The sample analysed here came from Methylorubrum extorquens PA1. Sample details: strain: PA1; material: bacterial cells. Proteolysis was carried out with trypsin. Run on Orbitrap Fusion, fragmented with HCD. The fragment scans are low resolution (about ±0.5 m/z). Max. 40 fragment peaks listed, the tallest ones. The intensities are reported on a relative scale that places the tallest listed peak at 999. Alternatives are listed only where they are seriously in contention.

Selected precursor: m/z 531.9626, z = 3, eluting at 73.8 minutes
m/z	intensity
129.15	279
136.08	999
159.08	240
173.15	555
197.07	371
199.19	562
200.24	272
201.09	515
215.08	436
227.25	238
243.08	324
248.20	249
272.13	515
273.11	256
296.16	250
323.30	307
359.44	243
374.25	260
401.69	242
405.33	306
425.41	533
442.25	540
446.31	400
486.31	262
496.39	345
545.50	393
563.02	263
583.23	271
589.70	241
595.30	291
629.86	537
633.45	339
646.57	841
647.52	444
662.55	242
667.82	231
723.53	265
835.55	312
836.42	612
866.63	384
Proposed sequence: EIAEALTGYTVVVTK (0.99)
Modified residues: none
Bonds covered: 6 of 14
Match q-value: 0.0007
Observed mass: 1592.866 Da
Peak annotations: 129.15: y1-H2O; 136.08: Imm-Y; 248.20: y2; 405.33: y7(2+); 446.31: y4; 486.31: a5; 496.39: b5-H2O; 545.50: y5; 646.57: y6; 647.52: y6 13C; 866.63: y8